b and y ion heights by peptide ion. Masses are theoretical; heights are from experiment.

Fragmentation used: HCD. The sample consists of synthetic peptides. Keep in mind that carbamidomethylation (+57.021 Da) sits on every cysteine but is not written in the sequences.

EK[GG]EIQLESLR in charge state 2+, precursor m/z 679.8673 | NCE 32
- 987.547 | 100 y8
- 858.504 | 68 y7
- 855.457 | 1 b6
- 745.420 | 87 y6
- 617.362 | 56 y5
- 615.346 | 6 y9^2
- 504.278 | 32 y4
- 501.230 | 12 b3
- 375.235 | 30 y3
- 372.188 | 15 b2
- 288.203 | 5 y2
- 175.119 | 12 y1

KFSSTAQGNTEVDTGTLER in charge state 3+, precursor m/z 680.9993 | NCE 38
- 1120.548 | 9 y10
- 1019.500 | 30 y9
- 921.442 | 10 b9
- 890.458 | 62 y8
- 807.400 | 18 b8
- 791.389 | 94 y7
- 750.378 | 16 b7
- 676.362 | 100 y6
- 622.320 | 10 b6
- 575.315 | 43 y5
- 551.282 | 9 b5
- 518.293 | 13 y4
- 417.246 | 10 y3
- 304.162 | 9 y2
- 175.119 | 43 y1

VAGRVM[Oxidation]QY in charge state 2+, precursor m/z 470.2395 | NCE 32
- 840.403 | 100 y7
- 769.366 | 82 y6
- 758.398 | 21 b7
- 630.339 | 42 b6
- 483.304 | 8 b5
- 457.175 | 4 y3
- 420.705 | 2 y7^2
- 384.235 | 14 b4
- 379.703 | 2 b7^2
- 315.673 | 6 b6^2
- 310.140 | 6 y2
- 182.081 | 21 y1
- 171.113 | 33 b2

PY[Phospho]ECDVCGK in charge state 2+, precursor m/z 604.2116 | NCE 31
- 1110.363 | 44 y8
- 1061.310 | 3 b8
- 1004.289 | 6 b7
- 867.333 | 38 y7
- 844.258 | 30 b6
- 745.190 | 100 b5
- 738.291 | 16 y6
- 630.163 | 20 b4
- 578.260 | 10 y5
- 470.132 | 33 b3
- 463.233 | 38 y4
- 364.165 | 76 y3
- 341.090 | 55 b2
- 204.134 | 60 y2
- 147.113 | 19 y1

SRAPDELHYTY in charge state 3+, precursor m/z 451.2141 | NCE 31
- 906.443 | 14 b8
- 769.384 | 100 b7
- 656.300 | 48 b6
- 585.781 | 10 b10^2
- 535.257 | 9 b9^2
- 527.257 | 39 b5
- 453.725 | 58 b8^2
- 315.178 | 27 b3
- 283.129 | 3 y2
- 244.140 | 11 b2
- 182.081 | 55 y1

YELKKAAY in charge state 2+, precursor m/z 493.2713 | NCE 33
- 822.472 | 40 y7
- 804.461 | 31 b7
- 733.424 | 18 b6
- 693.429 | 100 y6
- 662.387 | 8 b5
- 580.345 | 58 y5
- 452.250 | 58 y4
- 411.740 | 30 y7^2
- 406.197 | 6 b3
- 402.734 | 54 b7^2
- 367.216 | 3 b6^2
- 347.218 | 24 y6^2
- 324.155 | 3 y3
- 293.113 | 100 b2
- 253.118 | 23 y2
- 182.081 | 71 y1

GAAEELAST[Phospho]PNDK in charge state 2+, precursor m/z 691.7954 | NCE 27
- 1254.525 | 4 y11
- 1183.488 | 10 y10
- 1054.445 | 26 y9
- 925.403 | 64 y8
- 812.319 | 100 y7
- 741.281 | 52 y6
- 729.341 | 5 b8
- 654.249 | 10 y5
- 642.309 | 31 b7
- 592.248 | 4 y10^2
- 571.272 | 20 b6
- 473.235 | 53 y4
- 458.188 | 21 b5
- 329.146 | 20 b4
- 262.140 | 3 y2
- 200.103 | 24 b3
- 147.113 | 4 y1
- 129.066 | 8 b2

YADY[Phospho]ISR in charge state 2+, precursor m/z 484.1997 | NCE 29
- 804.329 | 81 y6
- 733.292 | 100 y5
- 618.265 | 22 y4
- 593.164 | 2 b4
- 402.668 | 9 y6^2
- 375.235 | 8 y3
- 367.149 | 3 y5^2
- 350.135 | 4 b3
- 262.151 | 9 y2
- 235.108 | 17 b2
- 175.119 | 5 y1

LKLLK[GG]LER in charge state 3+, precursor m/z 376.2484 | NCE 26
- 885.552 | 9 y6
- 772.468 | 20 y5
- 710.492 | 4 b5
- 659.383 | 30 y4
- 507.327 | 78 y7^2
- 468.354 | 11 b4
- 443.279 | 13 y6^2
- 417.246 | 100 y3
- 412.292 | 4 b6^2
- 386.737 | 14 y5^2
- 355.750 | 3 b5^2
- 355.270 | 22 b3
- 330.195 | 19 y4^2
- 304.162 | 39 y2
- 242.186 | 23 b2
- 209.126 | 2 y3^2
- 175.119 | 20 y1

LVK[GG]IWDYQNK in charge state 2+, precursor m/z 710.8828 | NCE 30
- 1307.674 | 2 y9
- 1208.606 | 45 y8
- 1160.610 | 2 b8
- 966.468 | 81 y7
- 869.488 | 4 b6
- 853.384 | 100 y6
- 754.461 | 4 b5
- 667.305 | 26 y5
- 654.341 | 18 y9^2
- 604.807 | 57 y8^2
- 568.382 | 14 b4
- 552.278 | 29 y4
- 455.298 | 52 b3
- 389.214 | 7 y3
- 261.156 | 20 y2
- 213.160 | 17 b2
- 147.113 | 7 y1